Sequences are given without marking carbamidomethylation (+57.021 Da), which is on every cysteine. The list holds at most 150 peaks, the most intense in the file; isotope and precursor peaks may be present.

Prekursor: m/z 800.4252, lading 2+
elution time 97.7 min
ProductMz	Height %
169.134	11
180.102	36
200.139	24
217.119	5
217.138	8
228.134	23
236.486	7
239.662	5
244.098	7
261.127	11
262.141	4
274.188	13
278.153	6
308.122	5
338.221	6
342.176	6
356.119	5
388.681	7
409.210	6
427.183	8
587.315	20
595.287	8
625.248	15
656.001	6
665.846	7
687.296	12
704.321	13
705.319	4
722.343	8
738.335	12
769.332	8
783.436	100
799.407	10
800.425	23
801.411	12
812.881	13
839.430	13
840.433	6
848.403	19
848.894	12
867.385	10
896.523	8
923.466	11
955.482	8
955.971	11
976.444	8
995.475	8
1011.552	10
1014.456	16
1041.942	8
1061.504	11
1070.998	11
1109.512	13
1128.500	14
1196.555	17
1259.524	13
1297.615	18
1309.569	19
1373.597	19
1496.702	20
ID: LLTTCDIPVPTDVR
Assignment confidence: 90%
Other possibilities: nothing close
PTMs: only the fixed ones
Chemical formula: C69H118N18O23S
Calculated monoisotopic mass: 1598.8338 Da
Error: +1.3 ppm
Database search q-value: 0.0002
Observed mass: 1598.836 Da
Order taken from the database: L1-C5, P8-V9, P10-D12, V13-R14
Explained peaks: 274.188 y(2) +VR; 587.315 y(5) +PTD; 783.436 y(7) +PV; 896.523 y(8) +I; 1011.552 y(9) +D; 704.321 b(6); 800.425 p^2
Apparently also in the isolation window: LM[Oxidation]DDTIAQAQTSGEAEKWFDK, charge 3, m/z 800.71; its peaks: 261.127 b(2); 262.141 y(2); 409.210 y(3); 595.287 y(4); 705.319 b(6); 923.466 y(7); 1196.555 y(10); 1297.615 y(11); 1496.702 y(13)

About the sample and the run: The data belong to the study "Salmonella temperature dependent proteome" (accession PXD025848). The sample derives from Salmonella enterica subsp. enterica serovar Typhimurium str. 14028S. The study examines how Salmonella Typhimurium adapts its proteome to growth outside the host, combining nutrient-rich (LB) or minimal (PCN) medium with growth temperatures from 8 °C to 37 °C. Whole-cell lysates of wild-type cultures at late-log phase were analysed by label-free quantification, with three biological replicates per condition. Each lower temperature was compared with 37 °C in the same medium. Sample details: strain: 14028s (NCTC 12023); genotype: wild type; material: whole cell lysate; treatment: growth temperature 20 °C; medium: LB medium. The proteins were cleaved with trypsin. Mass spectrometer used: Q Exactive.